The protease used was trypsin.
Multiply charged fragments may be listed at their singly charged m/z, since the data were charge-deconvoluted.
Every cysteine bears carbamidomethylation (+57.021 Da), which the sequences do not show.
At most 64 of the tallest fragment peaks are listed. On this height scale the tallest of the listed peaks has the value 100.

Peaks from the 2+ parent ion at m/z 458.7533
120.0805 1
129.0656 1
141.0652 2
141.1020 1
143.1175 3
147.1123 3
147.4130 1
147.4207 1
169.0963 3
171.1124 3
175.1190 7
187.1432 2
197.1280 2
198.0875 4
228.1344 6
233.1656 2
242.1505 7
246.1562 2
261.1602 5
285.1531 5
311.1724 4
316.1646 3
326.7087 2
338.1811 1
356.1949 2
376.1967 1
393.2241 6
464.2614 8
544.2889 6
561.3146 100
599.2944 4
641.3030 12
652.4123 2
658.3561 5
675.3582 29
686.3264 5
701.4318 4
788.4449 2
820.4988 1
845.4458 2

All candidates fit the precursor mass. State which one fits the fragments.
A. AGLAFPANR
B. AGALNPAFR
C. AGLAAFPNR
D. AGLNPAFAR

D (AGLNPAFAR).

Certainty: secure, 99%
Ion assignments: 175.1190 = y1 +R, 246.1562 = y2 +A, 393.2241 = y3 +F, 464.2614 = y4 +A, 561.3146 = y5 +P, 675.3582 = y6 +N, 338.1811 = y6 2+, 788.4449 = y7 +L, 129.0656 = b2 +AG, 242.1505 = b3 +L, 356.1949 = b4 +N, 376.1967 = y3-NH3, 544.2889 = y5-NH3, 141.1020 = internal-PA-CO, 143.1175 = internal-GL-CO, 169.0963 = internal-PA, 171.1124 = internal-GL, 228.1344 = internal-LN, 316.1646 = internal-PAF, 120.0805 = imm. F